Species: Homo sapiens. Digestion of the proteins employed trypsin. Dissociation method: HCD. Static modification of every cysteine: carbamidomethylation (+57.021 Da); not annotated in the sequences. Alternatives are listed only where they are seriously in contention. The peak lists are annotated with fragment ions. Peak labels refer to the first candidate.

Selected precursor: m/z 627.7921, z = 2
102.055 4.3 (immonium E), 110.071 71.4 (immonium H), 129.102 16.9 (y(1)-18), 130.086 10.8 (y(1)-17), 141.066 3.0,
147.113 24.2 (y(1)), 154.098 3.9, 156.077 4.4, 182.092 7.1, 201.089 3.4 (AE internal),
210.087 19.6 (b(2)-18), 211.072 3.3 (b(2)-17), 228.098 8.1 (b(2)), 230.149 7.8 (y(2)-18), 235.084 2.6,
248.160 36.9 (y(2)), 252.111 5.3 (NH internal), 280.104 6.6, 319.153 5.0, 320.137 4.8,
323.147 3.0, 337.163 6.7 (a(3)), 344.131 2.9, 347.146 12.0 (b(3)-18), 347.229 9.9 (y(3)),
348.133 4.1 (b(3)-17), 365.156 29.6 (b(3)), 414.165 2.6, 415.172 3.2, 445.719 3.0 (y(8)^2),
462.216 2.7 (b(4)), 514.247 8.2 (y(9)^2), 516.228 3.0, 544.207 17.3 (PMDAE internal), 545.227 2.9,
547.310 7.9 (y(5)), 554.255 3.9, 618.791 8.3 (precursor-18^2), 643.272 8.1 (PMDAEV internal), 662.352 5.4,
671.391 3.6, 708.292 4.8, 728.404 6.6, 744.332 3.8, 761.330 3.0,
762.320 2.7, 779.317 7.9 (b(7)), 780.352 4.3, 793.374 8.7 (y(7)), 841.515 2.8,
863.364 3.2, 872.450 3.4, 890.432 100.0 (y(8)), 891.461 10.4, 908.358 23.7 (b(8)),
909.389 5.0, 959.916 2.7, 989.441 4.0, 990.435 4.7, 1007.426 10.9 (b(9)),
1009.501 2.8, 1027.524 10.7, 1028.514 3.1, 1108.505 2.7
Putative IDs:
1. [Acetyl]-ANHPMDAEVTK (99%)
Modified residues: acetylation on the N-terminus | Chemical formula: C52H83N15O19S | Explained intensity: 76% | Bond coverage: 8 of 10 | Source protein: AP-2 complex subunit alpha-1 (AP2A1, O95782) | Residues: 895-905 | Taxon: Homo sapiens